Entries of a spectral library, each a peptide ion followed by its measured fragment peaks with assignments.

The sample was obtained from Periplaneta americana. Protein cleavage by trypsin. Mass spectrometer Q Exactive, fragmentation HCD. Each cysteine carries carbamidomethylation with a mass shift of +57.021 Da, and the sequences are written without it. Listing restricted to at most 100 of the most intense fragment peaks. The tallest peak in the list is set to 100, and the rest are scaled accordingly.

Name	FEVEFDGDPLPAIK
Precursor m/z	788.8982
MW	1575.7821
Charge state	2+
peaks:
102.055 : 5 = immonium E
120.081 : 42 = immonium F
129.102 : 4 = y(1)-H2O
130.086 : 3 = y(1)-NH3
136.076 : 2
147.113 : 8 = y(1)
169.098 : 7 = internal-PA
183.113 : 3
183.149 : 2 = internal-PL-CO
186.092 : 3
201.123 : 13 = internal-EV-CO
211.108 : 4 = internal-EV-H2O
211.145 : 3 = internal-PL
224.221 : 1
229.119 : 21 = internal-EV
231.113 : 4
249.124 : 50 = a(2)
254.187 : 1
260.197 : 7 = y(2)
263.103 : 1 = internal-FD
277.119 : 100 = b(2)
282.181 : 10 = internal-LPA
288.082 : 1 = internal-DGD
331.239 : 2 = y(3)
340.150 : 3 = internal-EVE-H2O
348.193 : 1 = a(3)
358.162 : 3 = internal-EVE
374.135 : 3
376.187 : 20 = b(3)
379.233 : 5 = internal-PLPA
386.159 : 1
406.163 : 3
424.188 : 1
428.288 : 71 = y(4)
435.152 : 7 = internal-FDGD
477.236 : 3 = a(4)
492.317 : 4 = internal-PLPAI
498.224 : 1
505.230 : 8 = b(4)
541.371 : 1 = y(5)
546.184 : 1
553.229 : 1
564.192 : 2
638.424 : 62 = y(6)
645.279 : 3
753.446 : 3 = y(7)
774.319 : 3
810.474 : 18 = y(8)
873.396 : 1
925.338 : 1
925.501 : 22 = y(9)
927.486 : 1
1072.569 : 30 = y(10)
1183.579 : 4
1201.613 : 20 = y(11)
1203.584 : 1
1300.680 : 12 = y(12)
END
Chance of being right: 0.99